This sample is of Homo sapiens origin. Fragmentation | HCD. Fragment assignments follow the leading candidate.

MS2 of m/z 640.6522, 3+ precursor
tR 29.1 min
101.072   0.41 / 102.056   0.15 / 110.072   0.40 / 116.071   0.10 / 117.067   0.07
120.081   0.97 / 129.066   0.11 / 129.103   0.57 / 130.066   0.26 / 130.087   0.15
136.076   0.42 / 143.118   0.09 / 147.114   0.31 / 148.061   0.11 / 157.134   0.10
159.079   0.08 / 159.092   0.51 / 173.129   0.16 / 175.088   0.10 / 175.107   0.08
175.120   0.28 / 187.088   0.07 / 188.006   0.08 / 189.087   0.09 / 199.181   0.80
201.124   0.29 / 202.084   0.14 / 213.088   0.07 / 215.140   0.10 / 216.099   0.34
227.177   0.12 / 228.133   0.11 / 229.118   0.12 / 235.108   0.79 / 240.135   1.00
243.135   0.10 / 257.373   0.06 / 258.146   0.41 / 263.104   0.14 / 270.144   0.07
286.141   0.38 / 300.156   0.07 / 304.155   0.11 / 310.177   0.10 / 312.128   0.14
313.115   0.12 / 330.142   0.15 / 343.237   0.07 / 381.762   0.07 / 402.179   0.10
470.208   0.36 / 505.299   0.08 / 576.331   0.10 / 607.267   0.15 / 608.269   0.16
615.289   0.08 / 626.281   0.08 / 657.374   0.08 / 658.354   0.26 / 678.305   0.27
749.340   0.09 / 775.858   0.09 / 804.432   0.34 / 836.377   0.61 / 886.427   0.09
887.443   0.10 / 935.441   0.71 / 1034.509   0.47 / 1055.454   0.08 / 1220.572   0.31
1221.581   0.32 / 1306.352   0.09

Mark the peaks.
y1 +K at 147.114 | y2 +Y at 310.177 | y3 +C[Carbamidomethyl] at 470.208 | y4 +H at 607.267 | y5 +A at 678.305 | y6 +A at 749.340 | y7 +S at 836.377 | y8 +V at 935.441 | y9 +V at 1034.509 | b2 +[Acetyl]-SL at 243.135 | b7 at 886.427 | y1-18 at 129.103 | y1-17 at 130.087 | y15-17^2 at 887.443 | a1 at 102.056 | a2 at 215.140 | int VSA-18 at 240.135 | int VSA at 258.146 | imm(Q) at 101.072 | imm(H) at 110.072 | imm(Y) at 136.076 | imm(W) at 159.092

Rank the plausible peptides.
- [Acetyl]-SLISEQWVVSAAHC[Carbamidomethyl]YK: fairly confident

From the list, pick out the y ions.
y1, y2, y3, y4, y5, y6, y7, y8 and y9.

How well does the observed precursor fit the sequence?
Theory gives m/z 640.6489; the error is then +5.2 ppm.

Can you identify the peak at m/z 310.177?
The peak at m/z 310.177 comes from y2, that is, the last 2 residues (YK), charge 1+.